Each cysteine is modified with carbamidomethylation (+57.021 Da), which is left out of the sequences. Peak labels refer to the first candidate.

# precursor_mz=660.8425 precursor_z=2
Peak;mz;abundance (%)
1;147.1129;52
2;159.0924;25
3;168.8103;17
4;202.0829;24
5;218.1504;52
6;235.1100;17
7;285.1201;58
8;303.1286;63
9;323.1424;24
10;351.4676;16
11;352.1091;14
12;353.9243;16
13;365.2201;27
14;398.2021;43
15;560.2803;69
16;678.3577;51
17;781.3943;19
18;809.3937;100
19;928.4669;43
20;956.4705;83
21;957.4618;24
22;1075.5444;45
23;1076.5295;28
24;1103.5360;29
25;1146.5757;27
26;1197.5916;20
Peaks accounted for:
y1: 147.1129
y2: 218.1504
int(AY): 235.1100
y3: 365.2201
b6: 678.3577
b7: 809.3937
a8: 928.4669
b8: 956.4705
a9: 1075.5444
b9: 1103.5360
y10-H2O: 1146.5757
Best match: RSLSAYMFFAK [confident, 99%]
Chemical formula: C62H93N15O15S
Share of listed intensity explained: 53%
Bond coverage: 5 of 10
Observed mass: 1319.670 Da
Residues the ladder does not order: R1-Y6

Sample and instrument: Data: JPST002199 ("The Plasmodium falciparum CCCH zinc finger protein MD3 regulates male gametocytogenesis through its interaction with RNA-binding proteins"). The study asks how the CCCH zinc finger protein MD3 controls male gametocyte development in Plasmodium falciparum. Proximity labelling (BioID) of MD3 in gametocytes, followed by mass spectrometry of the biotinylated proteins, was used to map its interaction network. Conditions of this sample: organism: Plasmodium falciparum. Protein digestion was performed with trypsin. The method of fragmentation was HCD.